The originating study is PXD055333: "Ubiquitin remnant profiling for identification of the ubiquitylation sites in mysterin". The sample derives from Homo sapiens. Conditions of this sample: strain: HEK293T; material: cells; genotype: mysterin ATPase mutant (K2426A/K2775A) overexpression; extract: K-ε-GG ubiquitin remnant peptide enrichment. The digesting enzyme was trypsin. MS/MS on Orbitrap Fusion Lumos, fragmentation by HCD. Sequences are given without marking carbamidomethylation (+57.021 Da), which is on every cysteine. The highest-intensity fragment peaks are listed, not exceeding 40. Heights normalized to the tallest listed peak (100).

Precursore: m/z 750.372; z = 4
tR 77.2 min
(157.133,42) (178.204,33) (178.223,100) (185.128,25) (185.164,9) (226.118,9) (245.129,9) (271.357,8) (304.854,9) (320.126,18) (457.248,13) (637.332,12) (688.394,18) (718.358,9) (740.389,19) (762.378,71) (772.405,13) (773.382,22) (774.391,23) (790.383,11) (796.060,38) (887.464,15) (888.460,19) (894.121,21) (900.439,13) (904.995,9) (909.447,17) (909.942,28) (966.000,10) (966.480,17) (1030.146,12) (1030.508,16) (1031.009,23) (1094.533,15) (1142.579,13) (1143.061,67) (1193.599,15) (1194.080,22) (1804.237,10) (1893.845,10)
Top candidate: ALEEGLTPQEICDK[GG]YHIIHADIYR
ID confidence: 0.90
PTMs: a diglycine remnant of ubiquitin on K14 | Cleavages seen: 10 of 23 | Protein: Methionine--tRNA ligase, cytoplasmic (MARS1, P56192) | Species: Homo sapiens | Residues the ladder does not order: A1-L2, E3-L6, C12-I17, A20-R24
Fragment ions:
(157.133,42) [a2] (178.204,33) [?] (178.223,100) [?] (185.128,25) [b2] (185.164,9) [?] (226.118,9) [int PQ] (245.129,9) [?] (271.357,8) [?] (304.854,9) [?] (320.126,18) [?] (457.248,13) [?] (637.332,12) [y5] (688.394,18) [?] (718.358,9) [?] (740.389,19) [?] (762.378,71) [y17³⁺] (772.405,13) [?] (773.382,22) [?] (774.391,23) [y6] (790.383,11) [?] (796.060,38) [y18³⁺] (887.464,15) [y7] (888.460,19) [?] (894.121,21) [?] (900.439,13) [y13-H2O²⁺] (904.995,9) [?] (909.447,17) [y13²⁺] (909.942,28) [y13²⁺+i] (966.000,10) [y14²⁺] (966.480,17) [?] (1030.146,12) [?] (1030.508,16) [y15²⁺] (1031.009,23) [y15²⁺+i] (1094.533,15) [y16²⁺] (1142.579,13) [?] (1143.061,67) [y17²⁺] (1193.599,15) [y18²⁺] (1194.080,22) [?] (1804.237,10) [?] (1893.845,10) [?]